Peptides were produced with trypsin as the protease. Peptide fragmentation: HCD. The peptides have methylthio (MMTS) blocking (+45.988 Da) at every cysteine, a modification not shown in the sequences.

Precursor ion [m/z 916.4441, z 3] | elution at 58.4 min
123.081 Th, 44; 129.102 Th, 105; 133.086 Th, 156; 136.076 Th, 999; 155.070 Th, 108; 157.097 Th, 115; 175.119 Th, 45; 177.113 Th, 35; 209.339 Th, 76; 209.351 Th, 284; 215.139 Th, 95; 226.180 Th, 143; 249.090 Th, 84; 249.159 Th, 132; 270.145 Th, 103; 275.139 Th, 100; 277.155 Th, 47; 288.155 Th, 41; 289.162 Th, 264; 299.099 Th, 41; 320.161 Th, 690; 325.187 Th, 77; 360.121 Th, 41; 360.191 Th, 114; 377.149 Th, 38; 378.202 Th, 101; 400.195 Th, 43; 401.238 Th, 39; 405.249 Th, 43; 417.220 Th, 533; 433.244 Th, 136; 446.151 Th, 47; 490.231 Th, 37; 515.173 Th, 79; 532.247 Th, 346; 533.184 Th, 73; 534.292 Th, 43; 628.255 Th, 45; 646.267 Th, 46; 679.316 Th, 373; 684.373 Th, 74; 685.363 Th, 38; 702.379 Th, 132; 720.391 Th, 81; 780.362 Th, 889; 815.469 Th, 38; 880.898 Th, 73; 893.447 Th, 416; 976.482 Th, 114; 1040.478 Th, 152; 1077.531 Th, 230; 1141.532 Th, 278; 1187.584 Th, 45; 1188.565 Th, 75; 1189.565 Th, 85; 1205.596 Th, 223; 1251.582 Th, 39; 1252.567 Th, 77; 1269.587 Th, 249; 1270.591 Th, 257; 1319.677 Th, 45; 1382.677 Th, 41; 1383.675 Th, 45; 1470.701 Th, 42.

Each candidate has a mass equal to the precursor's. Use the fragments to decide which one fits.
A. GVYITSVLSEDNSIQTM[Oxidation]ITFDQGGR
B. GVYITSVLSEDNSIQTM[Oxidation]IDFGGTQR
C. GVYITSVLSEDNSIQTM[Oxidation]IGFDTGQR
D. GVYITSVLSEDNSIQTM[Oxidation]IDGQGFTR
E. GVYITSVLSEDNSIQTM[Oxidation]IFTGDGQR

A

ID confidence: 0.99
Ions assigned:
| m/z | ion |
|---|---|
| 136.076 | imm. Y |
| 780.362 | y7 |
| 320.161 | b3 |
| 417.220 | y4 |
| 893.447 | y8 |
| 679.316 | y6 |
| 532.247 | y5 |
| 1141.532 | y10 |
| 289.162 | y3 |
| 1270.591 | y11 13C |
| 1269.587 | y11 |
| 1077.531 | y10-CH4SO |
| 1205.596 | y11-CH4SO |
| 1040.478 | y9 |
| 433.244 | b4 |
| 249.159 | YI-CO internal |
| 702.379 | b7-H2O |
| 157.097 | b2 |
| 360.191 | YIT-H2O internal |
| 976.482 | y9-CH4SO |
| 129.102 | a2 |
| 270.145 | TSV-H2O internal |
| 378.202 | YIT internal |
| 215.139 | IT internal |
| 249.090 | TM[Oxidation] internal |
| 720.391 | b7 |
| 1252.567 | y11-NH3 |
| 277.155 | YI internal |
| 446.151 | SEDN internal |
| 1383.675 | y12 13C |
| 175.119 | y1 |
| 534.292 | b5 |
| 405.249 | a4 |
| 400.195 | y4-NH3 |
| 1382.677 | y12 |
| 288.155 | TSV internal |
| 1251.582 | y11-H2O |
| 401.238 | ITSV internal |
| 815.469 | b8-H2O |
| 377.149 | QTM[Oxidation] internal |
| 490.231 | IQTM[Oxidation] internal |